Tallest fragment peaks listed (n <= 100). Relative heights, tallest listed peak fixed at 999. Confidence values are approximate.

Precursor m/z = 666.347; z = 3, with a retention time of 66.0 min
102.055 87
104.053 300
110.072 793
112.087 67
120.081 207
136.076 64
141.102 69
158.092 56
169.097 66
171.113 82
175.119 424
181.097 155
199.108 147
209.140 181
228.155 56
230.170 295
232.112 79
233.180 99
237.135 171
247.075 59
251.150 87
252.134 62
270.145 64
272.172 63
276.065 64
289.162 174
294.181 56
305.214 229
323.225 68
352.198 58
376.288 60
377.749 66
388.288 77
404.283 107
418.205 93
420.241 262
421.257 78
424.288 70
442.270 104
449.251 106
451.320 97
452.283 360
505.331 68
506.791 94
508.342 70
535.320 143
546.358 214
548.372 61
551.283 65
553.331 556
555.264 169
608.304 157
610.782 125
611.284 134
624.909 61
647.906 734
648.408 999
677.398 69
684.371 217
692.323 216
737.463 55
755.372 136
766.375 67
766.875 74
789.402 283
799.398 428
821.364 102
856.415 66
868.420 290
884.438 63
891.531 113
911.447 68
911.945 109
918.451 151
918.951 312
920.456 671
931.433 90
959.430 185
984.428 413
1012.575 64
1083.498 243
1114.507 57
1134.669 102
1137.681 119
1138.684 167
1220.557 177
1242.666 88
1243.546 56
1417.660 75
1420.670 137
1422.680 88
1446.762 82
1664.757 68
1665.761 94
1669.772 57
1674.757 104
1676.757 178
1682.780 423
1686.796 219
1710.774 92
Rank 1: [+304.2071]-DMGFTEEEFK[+304.2071]R
Conf.: near certain
PTMs: a TMTpro tag on the N-terminus and a TMTpro tag on K10
Chemical formula: C76[13C]14H139N17[15N]4O27S
Calculated monoisotopic mass: 1996.0221 Da
Protein match: Adenosine deaminase (ADA, P00813)
Residues: 314-324
Measured neutral mass: 1996.019 Da
Peak annotations: 102.06: imm(E), 104.05: imm(M), 112.09: imm(R-NH3), 120.08: imm(F), 158.09: y1-NH3, 175.12: y1, 305.21: tag ion, 377.75: y3 2+, 420.24: b1, 442.27: y4 2+, 506.79: y5 2+, 551.28: b2, 608.30: b3, 737.46: y3-NH3, 755.37: b4, 789.40: y10 2+, 856.42: b5, 1012.58: y5, 1114.51: b7, 1242.67: y7, 1243.55: b8, 1446.76: y9

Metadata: Sample details: organism: Homo sapiens; influenza A virus; strain: A549; material: cells; fraction: F14. The digestion used trypsin. Dissociation method: HCD.